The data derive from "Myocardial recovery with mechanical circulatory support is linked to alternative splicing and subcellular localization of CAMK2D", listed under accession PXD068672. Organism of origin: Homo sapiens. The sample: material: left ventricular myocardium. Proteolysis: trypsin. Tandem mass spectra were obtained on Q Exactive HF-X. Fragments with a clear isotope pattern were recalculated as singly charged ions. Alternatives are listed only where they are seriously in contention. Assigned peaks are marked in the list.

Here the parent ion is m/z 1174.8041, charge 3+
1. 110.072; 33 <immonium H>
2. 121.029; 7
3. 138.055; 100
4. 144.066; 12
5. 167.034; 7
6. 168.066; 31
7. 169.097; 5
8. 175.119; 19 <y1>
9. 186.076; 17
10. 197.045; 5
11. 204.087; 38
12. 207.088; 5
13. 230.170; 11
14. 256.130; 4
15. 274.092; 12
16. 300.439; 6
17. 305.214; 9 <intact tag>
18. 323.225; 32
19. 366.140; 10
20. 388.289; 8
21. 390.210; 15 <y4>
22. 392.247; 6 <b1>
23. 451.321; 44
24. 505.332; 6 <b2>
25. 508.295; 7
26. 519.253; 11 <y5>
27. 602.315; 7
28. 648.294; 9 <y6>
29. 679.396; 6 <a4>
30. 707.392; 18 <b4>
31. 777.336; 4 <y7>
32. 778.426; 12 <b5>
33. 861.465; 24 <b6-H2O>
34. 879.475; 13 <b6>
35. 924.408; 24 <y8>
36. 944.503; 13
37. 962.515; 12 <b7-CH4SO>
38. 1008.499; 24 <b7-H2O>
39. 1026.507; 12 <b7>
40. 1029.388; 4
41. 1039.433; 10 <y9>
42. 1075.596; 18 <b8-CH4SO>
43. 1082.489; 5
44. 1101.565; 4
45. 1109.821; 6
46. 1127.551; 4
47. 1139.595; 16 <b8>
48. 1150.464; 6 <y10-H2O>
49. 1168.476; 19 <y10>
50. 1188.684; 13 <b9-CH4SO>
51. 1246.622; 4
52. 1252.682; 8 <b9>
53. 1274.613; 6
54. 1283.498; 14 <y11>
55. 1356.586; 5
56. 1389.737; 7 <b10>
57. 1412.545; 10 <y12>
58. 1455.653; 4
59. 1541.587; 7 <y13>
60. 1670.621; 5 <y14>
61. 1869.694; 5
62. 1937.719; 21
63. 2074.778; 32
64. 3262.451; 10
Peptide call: (+304.21)-SLSDATM(+15.99)LIHS(+79.97)S(+79.97)EEEEDEDFEEESGAR
P(correct): 0.99
Error: -0.3 ppm; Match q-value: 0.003; Protein: Tyrosine-protein phosphatase non-receptor type 21 (PTPN21, Q16825); Protein's organism: Homo sapiens; Measured neutral mass: 3521.390 Da; Order not fixed by the main ion series: S3-D4, S11-E13, S24-A26